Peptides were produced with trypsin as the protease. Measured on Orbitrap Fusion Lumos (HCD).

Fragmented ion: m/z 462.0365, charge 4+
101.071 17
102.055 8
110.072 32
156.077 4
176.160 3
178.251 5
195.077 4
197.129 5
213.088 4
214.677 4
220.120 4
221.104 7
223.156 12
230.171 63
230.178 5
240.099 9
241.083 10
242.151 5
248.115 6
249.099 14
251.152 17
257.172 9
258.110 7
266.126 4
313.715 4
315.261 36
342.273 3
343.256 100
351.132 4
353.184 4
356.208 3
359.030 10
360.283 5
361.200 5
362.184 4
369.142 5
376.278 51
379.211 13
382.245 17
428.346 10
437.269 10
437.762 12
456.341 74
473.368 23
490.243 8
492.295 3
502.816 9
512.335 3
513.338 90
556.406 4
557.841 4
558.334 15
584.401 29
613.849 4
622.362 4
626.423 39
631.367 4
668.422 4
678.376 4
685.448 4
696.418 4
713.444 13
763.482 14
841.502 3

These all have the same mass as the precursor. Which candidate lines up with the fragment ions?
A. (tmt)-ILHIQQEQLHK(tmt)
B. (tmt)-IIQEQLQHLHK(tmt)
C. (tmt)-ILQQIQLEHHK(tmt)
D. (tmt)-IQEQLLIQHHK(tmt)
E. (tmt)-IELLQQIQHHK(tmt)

Answer: B
Per candidate, the matched b and y ions number 7 for A, 14 for B, 7 for C, 6 for D and 4 for E.

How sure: confident, 99%
Annotation:
| m/z | ion |
|---|---|
| 101.071 | Q immonium |
| 102.055 | E immonium |
| 110.072 | H immonium |
| 223.156 | int. HL-CO |
| 230.171 | intact tag |
| 240.099 | int. QE-H2O |
| 242.151 | int. IQ |
| 251.152 | int. HL |
| 257.172 | y2 2+ |
| 258.110 | int. QE |
| 266.126 | int. QH |
| 313.715 | y3 2+ |
| 315.261 | a1 |
| 343.256 | b1 |
| 376.278 | y1 |
| 379.211 | int. LQH |
| 382.245 | y4 2+ |
| 428.346 | a2 |
| 437.762 | y5-NH3 2+ |
| 456.341 | b2 |
| 492.295 | int. LQHL |
| 502.816 | y6 2+ |
| 513.338 | y2 |
| 556.406 | a3 |
| 558.334 | y7-NH3 2+ |
| 584.401 | b3 |
| 622.362 | y8-H2O 2+ |
| 626.423 | y3 |
| 631.367 | y8 2+ |
| 685.448 | a4 |
| 696.418 | b4-NH3 |
| 713.444 | b4 |
| 763.482 | y4 |
| 841.502 | b5 |